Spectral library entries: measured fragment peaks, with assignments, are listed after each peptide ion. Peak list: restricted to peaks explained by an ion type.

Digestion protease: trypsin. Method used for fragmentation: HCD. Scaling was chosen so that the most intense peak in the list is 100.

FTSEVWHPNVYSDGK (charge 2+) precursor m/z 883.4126
110.072	100 (immonium H)
120.081	44 (immonium F)
129.103	87 (y1-18)
130.087	21 (y1-17)
136.076	40 (immonium Y)
147.113	40 (y1)
159.093	13 (immonium W)
186.125	20 (y2-18)
204.136	34 (y2)
221.129	15 (a2)
249.126	12 (b2)
311.172	15 (internal PNV)
318.146	12 (b3-18)
406.194	17 (y4)
447.190	14 (b4-18)
465.202	13 (b4)
564.271	12 (b5)
569.257	22 (y5)
750.358	11 (b6)
861.420	10 (y8-18)
879.423	84 (y8)
887.410	14 (b7)
998.483	14 (y9-18)
1016.485	21 (y9)
1202.557	19 (y10)
Certainty: high, 99%

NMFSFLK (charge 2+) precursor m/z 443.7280
120.081	100 (immonium F)
129.103	34 (y1-18)
130.087	23 (y1-17)
147.114	44 (y1)
218.097	23 (a2)
229.066	7 (b2-17)
242.187	4 (y2-18)
246.093	6 (b2)
260.198	23 (y2)
364.167	17 (internal FSF-18)
382.178	8 (internal FSF)
407.269	8 (y3)
494.300	29 (y4)
641.369	28 (y5)
772.406	5 (y6)
Certainty: high, 99%

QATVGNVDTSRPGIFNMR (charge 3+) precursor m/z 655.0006
112.087	4 (immonium R-17)
120.081	24 (immonium F)
143.118	9 (internal GI-28)
155.082	11 (internal PG)
158.093	6 (y1-17)
171.113	6 (internal GI)
172.109	12 (a2)
173.129	14 (internal TV-28)
175.120	28 (y1)
182.093	11 (b2-18)
183.078	4 (b2-17)
200.104	8 (b2)
201.125	7 (internal TV)
283.142	7 (b3-18)
284.124	7 (b3-17)
589.811	21 (y10^2)
647.327	10 (y11^2)
648.998	15 (precursor-18^3)
653.327	100 (b7-17)
696.857	8 (y12^2)
753.882	8 (y13^2)
773.882	7 (y14-17^2)
782.392	53 (y14^2)
831.926	16 (y15^2)
834.432	14 (y7)
882.452	30 (y16^2)
917.971	6 (y17^2)
918.465	8 (y17^2+i)
Certainty: high, 99%